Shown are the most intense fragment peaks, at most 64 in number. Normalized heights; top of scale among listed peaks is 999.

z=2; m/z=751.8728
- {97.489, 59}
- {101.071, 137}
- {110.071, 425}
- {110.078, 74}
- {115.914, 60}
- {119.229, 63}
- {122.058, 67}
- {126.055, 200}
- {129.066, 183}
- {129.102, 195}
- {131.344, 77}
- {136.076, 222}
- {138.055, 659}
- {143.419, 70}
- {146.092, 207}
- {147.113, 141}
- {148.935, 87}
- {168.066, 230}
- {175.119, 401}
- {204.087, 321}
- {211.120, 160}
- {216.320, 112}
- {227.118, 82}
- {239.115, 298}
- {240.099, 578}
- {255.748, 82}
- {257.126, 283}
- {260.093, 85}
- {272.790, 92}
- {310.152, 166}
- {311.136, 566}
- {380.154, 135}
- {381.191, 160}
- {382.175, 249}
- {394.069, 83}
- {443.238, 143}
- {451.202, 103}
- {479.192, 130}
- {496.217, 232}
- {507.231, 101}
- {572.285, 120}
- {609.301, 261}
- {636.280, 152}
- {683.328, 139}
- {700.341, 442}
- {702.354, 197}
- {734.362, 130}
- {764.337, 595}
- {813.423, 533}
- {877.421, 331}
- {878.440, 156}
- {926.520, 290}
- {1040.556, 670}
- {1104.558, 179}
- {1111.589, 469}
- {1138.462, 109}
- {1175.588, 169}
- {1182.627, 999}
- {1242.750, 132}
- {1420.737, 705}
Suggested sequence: QQAANLIQEM(+15.99)GQR
Match confidence: 0.99
Chemical formula: C60H103N21O22S | Monoisotopic mass: 1501.7307 Da | Error: +0.2 ppm | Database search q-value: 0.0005 | Species: Homo sapiens
Fragment matches:
- {97.489, 59} [n/a]
- {101.071, 137} [a1]
- {110.071, 425} [n/a]
- {110.078, 74} [n/a]
- {115.914, 60} [n/a]
- {119.229, 63} [n/a]
- {122.058, 67} [n/a]
- {126.055, 200} [n/a]
- {129.066, 183} [n/a]
- {129.102, 195} [n/a]
- {131.344, 77} [n/a]
- {136.076, 222} [n/a]
- {138.055, 659} [n/a]
- {143.419, 70} [n/a]
- {146.092, 207} [n/a]
- {147.113, 141} [n/a]
- {148.935, 87} [n/a]
- {168.066, 230} [n/a]
- {175.119, 401} [y1]
- {204.087, 321} [n/a]
- {211.120, 160} [n/a]
- {216.320, 112} [n/a]
- {227.118, 82} [n/a]
- {239.115, 298} [b2-H2O]
- {240.099, 578} [b2-NH3]
- {255.748, 82} [n/a]
- {257.126, 283} [b2]
- {260.093, 85} [n/a]
- {272.790, 92} [n/a]
- {310.152, 166} [b3-H2O]
- {311.136, 566} [b3-NH3]
- {380.154, 135} [n/a]
- {381.191, 160} [b4-H2O]
- {382.175, 249} [b4-NH3]
- {394.069, 83} [n/a]
- {443.238, 143} [y4-CH4SO]
- {451.202, 103} [n/a]
- {479.192, 130} [n/a]
- {496.217, 232} [b5-NH3]
- {507.231, 101} [y4]
- {572.285, 120} [n/a]
- {609.301, 261} [b6-NH3]
- {636.280, 152} [y5]
- {683.328, 139} [n/a]
- {700.341, 442} [y6-CH4SO]
- {702.354, 197} [n/a]
- {734.362, 130} [n/a]
- {764.337, 595} [y6]
- {813.423, 533} [y7-CH4SO]
- {877.421, 331} [y7]
- {878.440, 156} [n/a]
- {926.520, 290} [n/a]
- {1040.556, 670} [y9-CH4SO]
- {1104.558, 179} [y9]
- {1111.589, 469} [y10-CH4SO]
- {1138.462, 109} [n/a]
- {1175.588, 169} [y10]
- {1182.627, 999} [y11-CH4SO]
- {1242.750, 132} [n/a]
- {1420.737, 705} [n/a]

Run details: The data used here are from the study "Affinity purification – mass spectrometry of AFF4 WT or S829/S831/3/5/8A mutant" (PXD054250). This one is from Homo sapiens. Digestion enzyme: trypsin. Instrument: Orbitrap Fusion Lumos. Fragments with a clear isotope pattern were recalculated as singly charged ions.